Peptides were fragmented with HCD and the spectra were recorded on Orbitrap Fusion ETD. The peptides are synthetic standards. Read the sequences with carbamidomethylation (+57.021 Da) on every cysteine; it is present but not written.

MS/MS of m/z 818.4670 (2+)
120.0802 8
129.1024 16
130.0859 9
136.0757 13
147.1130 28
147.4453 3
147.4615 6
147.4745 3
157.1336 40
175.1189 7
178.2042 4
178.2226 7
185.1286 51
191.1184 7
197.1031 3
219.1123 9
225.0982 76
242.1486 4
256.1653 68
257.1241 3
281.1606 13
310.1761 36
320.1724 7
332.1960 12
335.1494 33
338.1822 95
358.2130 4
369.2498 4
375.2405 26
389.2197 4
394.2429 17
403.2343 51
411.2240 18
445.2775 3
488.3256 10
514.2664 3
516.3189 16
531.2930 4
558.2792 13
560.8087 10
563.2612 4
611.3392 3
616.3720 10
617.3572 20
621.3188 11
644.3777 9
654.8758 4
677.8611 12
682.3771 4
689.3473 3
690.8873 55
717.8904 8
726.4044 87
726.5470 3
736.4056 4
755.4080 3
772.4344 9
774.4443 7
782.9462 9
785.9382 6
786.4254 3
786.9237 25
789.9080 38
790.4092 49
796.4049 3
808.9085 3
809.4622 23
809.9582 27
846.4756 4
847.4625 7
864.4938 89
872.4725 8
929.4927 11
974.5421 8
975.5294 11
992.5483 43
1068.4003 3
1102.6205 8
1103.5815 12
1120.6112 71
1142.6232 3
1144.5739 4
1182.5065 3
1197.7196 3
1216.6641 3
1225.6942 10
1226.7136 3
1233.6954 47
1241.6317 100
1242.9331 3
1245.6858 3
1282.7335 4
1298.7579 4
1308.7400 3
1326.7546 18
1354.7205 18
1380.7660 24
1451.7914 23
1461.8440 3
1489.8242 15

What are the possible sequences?
- AIAFLQQPRSLTYK (confidence 99%)

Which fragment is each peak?
147.1130: y1
310.1761: y2
411.2240: y3
611.3392: y5
864.4938: y7
992.5483: y8
1120.6112: y9
560.8087: y9^2
1233.6954: y10
617.3572: y10^2
1380.7660: y11
690.8873: y11^2
1451.7914: y12
726.4044: y12^2
782.9462: y13^2
185.1286: b2
256.1653: b3
403.2343: b4
516.3189: b5
644.3777: b6
772.4344: b7
1326.7546: b12
1489.8242: b13
129.1024: y1-18
130.0859: y1-17
846.4756: y7-18
847.4625: y7-17
974.5421: y8-18
975.5294: y8-17
1103.5815: y9-17
1216.6641: y10-17
682.3771: y11-17^2
717.8904: y12-17^2
755.4080: b7-17
1308.7400: b12-18
654.8758: b12-18^2
736.4056: b13-18^2
157.1336: a2
375.2405: a4
488.3256: a5
1298.7579: a12
809.4622: precursor-18^2
809.9582: precursor-17^2
191.1184: internal AF-28
219.1123: internal AF
242.1486: internal LQ
257.1241: internal QQ
332.1960: internal IAF
389.2197: internal FLQ
445.2775: internal IAFL
120.0802: immonium F
136.0757: immonium Y

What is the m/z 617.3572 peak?
The ion observed at m/z 617.3572 is y10^2. It represents the last 10 residues (LQQPRSLTYK), charge 2+.

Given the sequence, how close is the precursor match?
A theoretical m/z of 818.4645 puts the error at +3.1 ppm.